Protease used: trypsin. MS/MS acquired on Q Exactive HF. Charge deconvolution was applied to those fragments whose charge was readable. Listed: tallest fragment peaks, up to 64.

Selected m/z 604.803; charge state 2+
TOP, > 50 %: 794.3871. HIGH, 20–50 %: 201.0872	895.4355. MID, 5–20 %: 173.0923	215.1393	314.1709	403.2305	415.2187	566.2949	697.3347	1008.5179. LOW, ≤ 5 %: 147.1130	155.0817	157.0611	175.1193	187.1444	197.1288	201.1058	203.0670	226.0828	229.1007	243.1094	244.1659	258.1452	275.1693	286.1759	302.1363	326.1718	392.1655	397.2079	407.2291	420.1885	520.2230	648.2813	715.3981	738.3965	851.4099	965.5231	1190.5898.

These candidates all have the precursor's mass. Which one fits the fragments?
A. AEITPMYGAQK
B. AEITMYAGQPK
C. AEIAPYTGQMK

Answer: A

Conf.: very strong, 99%
Interpreted peaks:
m/z 147.11: y1
m/z 173.09: a2
m/z 187.14: int IT-CO
m/z 197.13: int IT-H2O
m/z 201.09: b2
m/z 201.11: int PM-CO
m/z 215.14: int IT
m/z 229.10: int PM
m/z 258.15: y2-NH3
m/z 275.17: y2
m/z 286.18: a3
m/z 314.17: b3
m/z 392.17: int PMY
m/z 397.21: b4-H2O
m/z 403.23: y4
m/z 415.22: b4
m/z 420.19: int YGAQ
m/z 520.22: int PMYGA
m/z 566.29: y5
m/z 648.28: int PMYGAQ
m/z 697.33: y6
m/z 794.39: y7
m/z 895.44: y8
m/z 1008.52: y9